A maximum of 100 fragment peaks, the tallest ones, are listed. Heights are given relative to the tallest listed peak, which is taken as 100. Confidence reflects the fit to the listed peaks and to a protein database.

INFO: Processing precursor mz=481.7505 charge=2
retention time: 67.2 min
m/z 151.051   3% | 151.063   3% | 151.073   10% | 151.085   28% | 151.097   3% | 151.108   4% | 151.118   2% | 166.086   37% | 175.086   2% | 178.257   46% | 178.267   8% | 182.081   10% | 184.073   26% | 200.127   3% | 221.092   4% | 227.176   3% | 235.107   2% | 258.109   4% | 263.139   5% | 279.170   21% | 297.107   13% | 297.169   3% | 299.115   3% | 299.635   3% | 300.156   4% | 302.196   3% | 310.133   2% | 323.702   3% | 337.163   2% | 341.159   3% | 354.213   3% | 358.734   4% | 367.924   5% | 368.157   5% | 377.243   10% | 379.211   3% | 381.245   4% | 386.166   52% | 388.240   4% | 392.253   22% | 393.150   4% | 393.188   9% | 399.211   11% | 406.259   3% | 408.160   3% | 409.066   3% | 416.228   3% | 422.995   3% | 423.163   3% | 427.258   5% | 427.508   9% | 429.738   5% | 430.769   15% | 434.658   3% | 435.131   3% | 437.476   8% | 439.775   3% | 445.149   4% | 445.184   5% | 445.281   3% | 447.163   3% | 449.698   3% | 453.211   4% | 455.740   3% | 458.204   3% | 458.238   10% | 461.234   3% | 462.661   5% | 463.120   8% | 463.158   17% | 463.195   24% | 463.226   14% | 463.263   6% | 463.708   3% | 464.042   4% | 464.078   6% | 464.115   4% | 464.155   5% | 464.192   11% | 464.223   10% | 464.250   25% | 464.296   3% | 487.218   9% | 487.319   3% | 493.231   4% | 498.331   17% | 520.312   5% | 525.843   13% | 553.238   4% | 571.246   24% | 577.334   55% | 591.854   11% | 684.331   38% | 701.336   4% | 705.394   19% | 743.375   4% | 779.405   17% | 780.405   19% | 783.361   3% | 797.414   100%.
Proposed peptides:
- GEAGAGQLLF	99%
Modifications: none | Chemical formula: C43H67N11O14 | Theoretical neutral mass: 961.4869 Da | Precursor mass error: -0.5 ppm | Matched intensity: 40% | Bond coverage: 6 of 9 | From protein: WD repeat domain phosphoinositide-interacting protein 2 (WIPI2, Q9Y4P8) | Position in protein: 8-17 | Organism: Homo sapiens | Measured neutral mass: 961.486 Da
Ions assigned: 166.086 -> y1 | 279.170 -> y2 | 392.253 -> y3 | 520.312 -> y4 | 577.334 -> y5 | 705.394 -> y7 | 258.109 -> b3 | 386.166 -> b5 | 571.246 -> b7 | 684.331 -> b8 | 797.414 -> b9 | 368.157 -> b5-H2O | 553.238 -> b7-H2O | 779.405 -> b9-H2O | 227.176 -> internal LL

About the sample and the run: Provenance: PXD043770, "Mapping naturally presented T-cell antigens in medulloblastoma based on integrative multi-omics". Source species: Homo sapiens. Experimental condition: material: brain tumor tissue; clinical group: medulloblastoma; extract: HLA class I immunoprecipitation (W6/32). The peptides were measured without protease digestion. Instrument used: Orbitrap Fusion Lumos. Fragmentation used: CID.